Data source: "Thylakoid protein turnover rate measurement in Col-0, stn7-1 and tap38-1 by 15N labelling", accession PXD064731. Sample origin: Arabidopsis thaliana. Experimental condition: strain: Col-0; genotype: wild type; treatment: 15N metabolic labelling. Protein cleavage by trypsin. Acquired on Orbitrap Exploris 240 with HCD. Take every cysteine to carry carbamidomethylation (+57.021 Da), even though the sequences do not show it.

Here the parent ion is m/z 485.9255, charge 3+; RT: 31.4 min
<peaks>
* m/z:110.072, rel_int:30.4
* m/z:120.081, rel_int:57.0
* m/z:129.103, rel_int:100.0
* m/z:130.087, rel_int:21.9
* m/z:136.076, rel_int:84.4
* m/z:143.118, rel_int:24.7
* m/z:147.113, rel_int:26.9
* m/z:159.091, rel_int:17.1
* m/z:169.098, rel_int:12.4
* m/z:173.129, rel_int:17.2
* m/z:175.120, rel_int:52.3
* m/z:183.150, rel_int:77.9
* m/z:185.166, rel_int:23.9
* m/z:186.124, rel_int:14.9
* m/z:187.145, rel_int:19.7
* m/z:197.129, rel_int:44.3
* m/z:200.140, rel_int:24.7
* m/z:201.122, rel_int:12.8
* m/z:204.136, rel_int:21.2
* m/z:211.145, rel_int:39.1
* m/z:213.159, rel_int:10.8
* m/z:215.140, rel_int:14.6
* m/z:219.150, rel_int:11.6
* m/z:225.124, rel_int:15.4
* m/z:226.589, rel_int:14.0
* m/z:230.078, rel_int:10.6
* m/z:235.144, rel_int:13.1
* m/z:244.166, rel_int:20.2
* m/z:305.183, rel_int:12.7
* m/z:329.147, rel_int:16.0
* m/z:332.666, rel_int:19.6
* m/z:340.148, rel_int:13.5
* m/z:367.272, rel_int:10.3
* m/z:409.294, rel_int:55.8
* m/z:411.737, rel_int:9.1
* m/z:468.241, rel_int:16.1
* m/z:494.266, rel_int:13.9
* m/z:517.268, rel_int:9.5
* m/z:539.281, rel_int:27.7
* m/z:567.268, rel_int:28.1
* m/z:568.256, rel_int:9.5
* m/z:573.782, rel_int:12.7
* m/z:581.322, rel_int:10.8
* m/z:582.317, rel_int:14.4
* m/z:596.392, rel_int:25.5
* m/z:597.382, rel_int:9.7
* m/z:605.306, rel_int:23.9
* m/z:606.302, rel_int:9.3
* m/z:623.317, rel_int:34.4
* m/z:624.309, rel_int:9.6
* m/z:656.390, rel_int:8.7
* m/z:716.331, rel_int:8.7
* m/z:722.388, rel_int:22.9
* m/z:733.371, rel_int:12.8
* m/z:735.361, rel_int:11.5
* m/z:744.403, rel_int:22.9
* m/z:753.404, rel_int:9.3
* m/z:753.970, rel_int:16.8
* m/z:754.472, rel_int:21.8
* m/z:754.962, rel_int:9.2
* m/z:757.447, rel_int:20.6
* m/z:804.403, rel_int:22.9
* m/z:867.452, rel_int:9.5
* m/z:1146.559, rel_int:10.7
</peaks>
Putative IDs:
1. PLVNDLAQHYTGK (prob. 0.99)
Monoisotopic mass: 1454.7518 Da | Bonds covered: 9 of 12 | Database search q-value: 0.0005 | Cleavage: one end was not made by the enzyme
Ions assigned: 129.103: y1-H2O, 136.076: imm Y, 183.150: a2, 211.145: b2, 623.317: y11(2+), 110.072: imm H, 539.281: b5, 147.113: y1, 605.306: y5, 804.403: y7, 130.087: y1-NH3, 204.136: y2, 329.147: internal VND, 186.124: y2-H2O, 733.371: y6, 305.183: y3, 573.782: y10(2+), 1146.559: y10